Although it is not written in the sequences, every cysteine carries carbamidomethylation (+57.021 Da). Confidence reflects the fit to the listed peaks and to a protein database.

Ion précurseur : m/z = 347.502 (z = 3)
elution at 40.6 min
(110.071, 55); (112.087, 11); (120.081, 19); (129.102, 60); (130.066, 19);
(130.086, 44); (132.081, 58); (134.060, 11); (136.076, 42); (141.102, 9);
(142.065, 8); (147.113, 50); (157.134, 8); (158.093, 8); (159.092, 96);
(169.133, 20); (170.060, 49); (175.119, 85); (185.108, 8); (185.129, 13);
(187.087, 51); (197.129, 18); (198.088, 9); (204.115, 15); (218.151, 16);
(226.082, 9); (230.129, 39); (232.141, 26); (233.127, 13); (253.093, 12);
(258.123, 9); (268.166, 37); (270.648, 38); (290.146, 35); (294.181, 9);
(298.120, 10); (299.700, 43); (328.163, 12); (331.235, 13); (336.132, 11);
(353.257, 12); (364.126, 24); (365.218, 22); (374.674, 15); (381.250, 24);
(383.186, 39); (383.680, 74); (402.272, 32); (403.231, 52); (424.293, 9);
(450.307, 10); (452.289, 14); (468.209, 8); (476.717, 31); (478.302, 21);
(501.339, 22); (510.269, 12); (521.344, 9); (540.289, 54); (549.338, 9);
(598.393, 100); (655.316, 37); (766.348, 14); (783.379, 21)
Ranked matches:
#1 AWQDHLDR (prob. 99%)
Formula: C45H65N15O14; Calculated mass: 1039.4835 Da; Bond coverage: 6 of 7; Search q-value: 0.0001; Protein match: Myofilin variant A (778476, A0A8R2C704); Taxon: Bombyx mori; Neutral mass: 1039.484 Da
Ion assignments: 175.12 -> y1 | 290.15 -> y2 | 403.23 -> y3 | 540.29 -> y4 | 270.65 -> y4++ | 655.32 -> y5 | 328.16 -> y5++ | 783.38 -> y6 | 258.12 -> b2 | 158.09 -> y1-NH3 | 766.35 -> y6-NH3 | 383.19 -> y6-H2O++ | 383.68 -> y6-NH3++ | 476.72 -> y7-NH3++ | 230.13 -> a2 | 110.07 -> imm(H) | 112.09 -> imm(R-NH3) | 159.09 -> imm(W)

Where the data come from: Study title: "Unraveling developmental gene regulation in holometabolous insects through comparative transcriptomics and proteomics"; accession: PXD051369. The sample was obtained from Bombyx mori. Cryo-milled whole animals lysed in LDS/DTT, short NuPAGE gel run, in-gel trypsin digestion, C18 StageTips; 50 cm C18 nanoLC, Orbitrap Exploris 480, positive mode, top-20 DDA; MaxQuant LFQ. Digested with trypsin. Mass spectrometer: Orbitrap Exploris 480. Fragmentation method: HCD.